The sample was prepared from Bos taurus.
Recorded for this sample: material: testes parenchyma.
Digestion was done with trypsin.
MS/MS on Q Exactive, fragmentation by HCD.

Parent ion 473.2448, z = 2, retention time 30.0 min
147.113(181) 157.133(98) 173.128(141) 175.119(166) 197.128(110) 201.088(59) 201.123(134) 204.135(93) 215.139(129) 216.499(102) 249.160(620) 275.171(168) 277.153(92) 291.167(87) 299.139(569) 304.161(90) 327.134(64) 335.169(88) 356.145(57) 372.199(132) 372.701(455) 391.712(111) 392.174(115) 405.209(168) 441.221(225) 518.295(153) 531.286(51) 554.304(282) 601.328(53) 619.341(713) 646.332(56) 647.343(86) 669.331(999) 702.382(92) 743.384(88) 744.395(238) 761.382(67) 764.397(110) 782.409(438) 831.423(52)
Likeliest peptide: YLDIHER
Estimated confidence: near certain, 99%
PTMs: none | Formula: C42H64N12O13 | Precursor mass error: +3.7 ppm | Intensity explained: 42% | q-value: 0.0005
Ion assignments: {"y1": 175.119, "a2": 249.160, "b2": 277.153, "y2": 304.161, "y5++": 335.169, "y6++": 391.712, "y3": 441.221, "y4": 554.304, "y5": 669.331, "y6-H2O": 764.397, "y6": 782.409}